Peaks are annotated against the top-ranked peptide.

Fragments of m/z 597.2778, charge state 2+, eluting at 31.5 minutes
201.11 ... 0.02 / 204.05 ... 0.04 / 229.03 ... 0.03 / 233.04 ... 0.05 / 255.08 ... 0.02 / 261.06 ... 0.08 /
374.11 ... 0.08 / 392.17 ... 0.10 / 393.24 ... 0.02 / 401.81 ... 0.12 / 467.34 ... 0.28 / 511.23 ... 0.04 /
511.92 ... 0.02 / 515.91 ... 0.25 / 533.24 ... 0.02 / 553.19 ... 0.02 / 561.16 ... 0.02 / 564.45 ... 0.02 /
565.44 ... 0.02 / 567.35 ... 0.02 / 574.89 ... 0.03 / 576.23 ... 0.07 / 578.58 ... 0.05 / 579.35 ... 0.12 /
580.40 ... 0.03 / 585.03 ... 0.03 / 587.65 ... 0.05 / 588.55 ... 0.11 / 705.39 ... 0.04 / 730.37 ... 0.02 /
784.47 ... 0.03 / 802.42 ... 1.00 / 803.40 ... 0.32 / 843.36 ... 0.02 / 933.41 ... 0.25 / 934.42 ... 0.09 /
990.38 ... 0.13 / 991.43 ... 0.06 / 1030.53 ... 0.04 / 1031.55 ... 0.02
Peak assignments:
204.05  y2
576.23  y6
705.39  y7
802.42  y8
401.81  y8++
933.41  y9
467.34  y9++
1030.53  y10
515.91  y10++
261.06  b2
392.17  b3
990.38  b9
784.47  y8-H2O
374.11  b3-H2O
843.36  b8-H2O
233.04  a2
588.55  precursor-H2O++
393.24  b3 M+1
803.40  y8 M+1
934.42  y9 M+1
991.43  b9 M+1
1031.55  y10 M+1
Top candidate: YPMPEGSVEGK
Estimated confidence: 0.99
Close rivals: n/a
Theoretical neutral mass: 1192.5434 Da
Bond coverage: 6 of 10
Protein: Phosphoribosyltransferase (FQA18_15060, A0A558G7V5)
Residues: 84-94
Observed mass: 1192.541 Da
Residues the ladder does not order: G6-E9, G10-K11

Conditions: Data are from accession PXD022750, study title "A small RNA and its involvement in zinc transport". The origin of the sample is Haloferax volcanii. Sample conditions: strain: H66; genotype: wild type; material: cells; extract: cytosolic fraction; medium: Hv-Ca medium with uracil; time: exponential phase (OD650 0.6-0.74). Proteins were subjected to digestion with trypsin. How were the spectra acquired? On LTQ Orbitrap Velos, using CID. Fragment tolerance: 0.5 m/z.